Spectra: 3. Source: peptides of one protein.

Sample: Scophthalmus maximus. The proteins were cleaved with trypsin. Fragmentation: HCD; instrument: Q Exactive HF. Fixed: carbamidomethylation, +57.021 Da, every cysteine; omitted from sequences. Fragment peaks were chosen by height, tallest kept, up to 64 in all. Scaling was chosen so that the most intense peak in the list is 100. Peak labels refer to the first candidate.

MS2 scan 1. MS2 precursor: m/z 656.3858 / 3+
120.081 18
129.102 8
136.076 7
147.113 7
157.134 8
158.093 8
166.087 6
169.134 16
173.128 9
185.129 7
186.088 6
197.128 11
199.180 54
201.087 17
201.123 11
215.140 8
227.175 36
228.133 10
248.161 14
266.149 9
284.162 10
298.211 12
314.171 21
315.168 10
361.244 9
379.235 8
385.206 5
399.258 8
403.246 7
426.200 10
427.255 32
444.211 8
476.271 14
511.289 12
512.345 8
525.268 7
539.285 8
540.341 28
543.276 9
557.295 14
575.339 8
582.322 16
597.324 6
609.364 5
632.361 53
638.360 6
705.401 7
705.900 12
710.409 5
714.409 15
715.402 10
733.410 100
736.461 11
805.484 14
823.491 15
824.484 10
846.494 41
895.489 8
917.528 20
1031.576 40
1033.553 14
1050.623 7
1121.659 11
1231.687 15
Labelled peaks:
* 129.10 = y1-H2O
* 147.11 = y1
* 157.13 = internal LA-CO
* 158.09 = internal NA-CO
* 169.13 = internal PV-CO
* 173.13 = internal SI-CO
* 185.13 = internal LA
* 186.09 = internal NA
* 197.13 = internal PV
* 199.18 = a2
* 201.09 = internal AE
* 201.12 = internal SI
* 215.14 = internal LT
* 227.18 = b2
* 228.13 = internal IN
* 248.16 = y2
* 266.15 = internal PVS-H2O
* 284.16 = internal PVS
* 298.21 = b3
* 314.17 = internal LAE
* 315.17 = internal SIN
* 361.24 = y3
* 385.21 = internal GVDL
* 399.26 = a4
* 427.26 = b4
* 476.27 = y4
* 511.29 = internal PVSIN
* 512.35 = a5
* 540.34 = b5
* 575.34 = y5
* 582.32 = internal PVSINA
* 632.36 = y6
* 705.40 = y14-H2O(2+)
* 705.90 = y14-NH3(2+)
* 714.41 = y14(2+)
* 715.40 = y7-H2O
* 733.41 = y7
* 736.46 = b7
* 805.48 = b8-H2O
* 823.49 = b8
* 846.49 = y8
* 917.53 = y9
* 1031.58 = y10
* 1050.62 = b10
* 1121.66 = b11
* 1231.69 = y12
Leading candidate: LLAELPVSINALTGVDLTK - 99%

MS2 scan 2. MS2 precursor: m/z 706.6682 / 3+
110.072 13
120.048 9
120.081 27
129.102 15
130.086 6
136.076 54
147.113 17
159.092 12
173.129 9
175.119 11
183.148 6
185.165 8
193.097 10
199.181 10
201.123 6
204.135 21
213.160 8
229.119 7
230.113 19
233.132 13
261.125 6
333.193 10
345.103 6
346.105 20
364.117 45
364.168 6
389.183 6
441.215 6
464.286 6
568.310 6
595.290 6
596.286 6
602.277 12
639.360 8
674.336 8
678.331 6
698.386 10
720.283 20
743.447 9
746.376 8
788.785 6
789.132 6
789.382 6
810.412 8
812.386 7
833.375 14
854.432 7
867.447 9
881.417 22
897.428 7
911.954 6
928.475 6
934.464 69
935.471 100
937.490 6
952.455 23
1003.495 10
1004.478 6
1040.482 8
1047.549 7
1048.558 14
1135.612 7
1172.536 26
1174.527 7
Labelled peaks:
* 120.08 = immonium F
* 129.10 = y1-H2O
* 130.09 = y1-NH3
* 136.08 = immonium Y
* 147.11 = y1
* 204.14 = y2
* 441.22 = y7(2+)
* 464.29 = y4
* 720.28 = b6
* 812.39 = y14-H2O(2+)
* 833.38 = b7
* 881.42 = y7
* 952.46 = y8
* 1003.50 = b9
* 1172.54 = y10
Leading candidate: VM[Oxidation]TENELLGYACEQFLGK - 99%
Another precursor seems to contribute: DTM[Oxidation]IPLEFDWK, 2+, precursor 705.83. Ions: y2 333.19, b3 364.12, y4 595.29, y7 934.46, y8 1047.55

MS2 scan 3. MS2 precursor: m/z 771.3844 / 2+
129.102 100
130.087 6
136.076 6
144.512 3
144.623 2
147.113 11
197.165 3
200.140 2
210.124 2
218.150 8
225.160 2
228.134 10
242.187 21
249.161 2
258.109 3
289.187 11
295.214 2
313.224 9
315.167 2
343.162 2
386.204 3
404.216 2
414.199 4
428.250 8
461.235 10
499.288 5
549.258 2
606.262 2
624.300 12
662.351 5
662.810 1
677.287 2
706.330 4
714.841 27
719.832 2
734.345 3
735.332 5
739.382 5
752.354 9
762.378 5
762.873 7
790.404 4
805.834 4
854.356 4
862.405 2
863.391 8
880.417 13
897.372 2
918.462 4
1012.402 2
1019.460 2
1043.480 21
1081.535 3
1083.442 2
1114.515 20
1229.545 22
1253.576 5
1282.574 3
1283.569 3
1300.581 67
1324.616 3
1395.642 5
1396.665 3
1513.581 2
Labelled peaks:
* 129.10 = y1-H2O
* 130.09 = y1-NH3
* 136.08 = immonium Y
* 147.11 = y1
* 200.14 = y2-H2O
* 218.15 = y2
* 225.16 = b2-NH3
* 242.19 = b2
* 258.11 = internal ADA
* 289.19 = y3
* 295.21 = b3-H2O
* 313.22 = b3
* 315.17 = internal KAD
* 386.20 = y4-H2O
* 404.22 = y4
* 428.25 = b4
* 461.24 = y5
* 499.29 = b5
* 624.30 = y6
* 662.35 = b6
* 662.81 = b12(2+)
* 706.33 = y13-NH3(2+)
* 714.84 = y13(2+)
* 734.35 = y7-H2O
* 735.33 = y7-NH3
* 752.35 = y7
* 762.38 = precursor-H2O(2+)
* 762.87 = precursor-NH3(2+)
* 790.40 = b7
* 862.41 = y8-H2O
* 863.39 = y8-NH3
* 880.42 = y8
* 918.46 = b8
* 1043.48 = y9
* 1081.54 = b9
* 1114.52 = y10
* 1229.55 = y11
* 1253.58 = b11
* 1282.57 = y12-H2O
* 1283.57 = y12-H2O iso1
* 1300.58 = y12
* 1324.62 = b12
* 1395.64 = b13
Leading candidate: LKADAYQQYGDAAK - 99%

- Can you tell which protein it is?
  Flotillin (FLOT2, A0A8D3DN53).

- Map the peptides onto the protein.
  VMTENELLGYACEQFLGK (124-141), LKADAYQQYGDAAK (390-403), LLAELPVSINALTGVDLTK (445-463).

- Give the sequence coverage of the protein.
  Covered residues: 51/466 (11%).